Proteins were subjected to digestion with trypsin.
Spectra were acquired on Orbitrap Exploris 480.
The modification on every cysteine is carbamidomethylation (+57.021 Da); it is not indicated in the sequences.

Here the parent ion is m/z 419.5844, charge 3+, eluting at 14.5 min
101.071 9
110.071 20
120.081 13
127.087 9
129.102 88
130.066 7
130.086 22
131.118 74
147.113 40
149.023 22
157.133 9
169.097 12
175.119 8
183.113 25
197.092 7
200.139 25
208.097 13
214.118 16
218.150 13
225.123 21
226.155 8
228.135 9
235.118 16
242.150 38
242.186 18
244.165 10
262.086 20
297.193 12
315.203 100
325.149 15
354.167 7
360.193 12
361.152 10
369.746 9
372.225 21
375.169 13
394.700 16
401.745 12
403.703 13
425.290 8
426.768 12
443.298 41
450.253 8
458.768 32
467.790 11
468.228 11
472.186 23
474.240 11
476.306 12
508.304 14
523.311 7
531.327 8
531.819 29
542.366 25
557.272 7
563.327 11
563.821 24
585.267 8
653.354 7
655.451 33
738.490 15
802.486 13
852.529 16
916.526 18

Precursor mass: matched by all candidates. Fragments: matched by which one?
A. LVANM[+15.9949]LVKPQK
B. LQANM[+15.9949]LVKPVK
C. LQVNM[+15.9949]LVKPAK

Choice C, LQVNM[+15.9949]LVKPAK. Ion matches (b and y): 2 for A, 3 for B and 12 for C.

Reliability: firm, 99%
Peak annotations: 315.203 = y3; 129.102 = y1-H2O; 443.298 = y4; 147.113 = y1; 242.150 = b2; 655.451 = y6; 458.768 = y8²⁺; 200.139 = y2-H2O; 542.366 = y5; 563.821 = y10-NH3²⁺; 130.086 = y1-NH3; 225.123 = b2-NH3; 916.526 = y8; 852.529 = y8-CH4SO; 738.490 = y7-CH4SO; 508.304 = y9²⁺; 802.486 = y7; 375.169 = int NM[+15.9949]L; 218.150 = y2; 401.745 = y7²⁺; 426.768 = y8-CH4SO²⁺; 360.193 = int M[+15.9949]LV; 476.306 = y9-CH4SO²⁺; 297.193 = y3-H2O; 474.240 = int VNM[+15.9949]L; 361.152 = int VNM[+15.9949]; 101.071 = immonium Q; 369.746 = y7-CH4SO²⁺; 585.267 = b5-NH3; 425.290 = y4-H2O; 450.253 = y8-NH3²⁺